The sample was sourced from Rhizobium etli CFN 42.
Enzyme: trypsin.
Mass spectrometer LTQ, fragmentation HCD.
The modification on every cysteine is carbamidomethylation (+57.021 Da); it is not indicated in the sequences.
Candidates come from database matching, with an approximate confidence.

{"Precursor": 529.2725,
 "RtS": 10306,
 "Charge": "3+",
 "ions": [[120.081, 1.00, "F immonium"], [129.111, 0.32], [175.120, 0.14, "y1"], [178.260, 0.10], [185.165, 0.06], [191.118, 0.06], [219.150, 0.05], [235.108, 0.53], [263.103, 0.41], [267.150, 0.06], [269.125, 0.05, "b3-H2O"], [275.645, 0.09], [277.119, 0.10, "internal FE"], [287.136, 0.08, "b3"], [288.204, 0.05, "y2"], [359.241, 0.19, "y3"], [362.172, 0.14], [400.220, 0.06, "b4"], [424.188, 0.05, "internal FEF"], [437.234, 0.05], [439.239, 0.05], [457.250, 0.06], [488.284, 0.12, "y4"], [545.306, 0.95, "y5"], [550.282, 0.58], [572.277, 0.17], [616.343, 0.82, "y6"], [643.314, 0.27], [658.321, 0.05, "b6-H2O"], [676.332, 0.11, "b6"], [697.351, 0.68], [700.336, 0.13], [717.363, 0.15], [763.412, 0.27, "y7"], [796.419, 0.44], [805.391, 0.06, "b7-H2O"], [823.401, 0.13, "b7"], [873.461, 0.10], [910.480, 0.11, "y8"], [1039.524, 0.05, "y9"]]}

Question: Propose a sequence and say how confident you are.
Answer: ASQIFEFFAGEALR - 99%
Another precursor seems to contribute: DFVFPMFR, charge 2, m/z 529.76; its peaks: 263.103 (b2), 362.172 (b3), 550.282 (y4), 697.351 (y5), 796.419 (y6)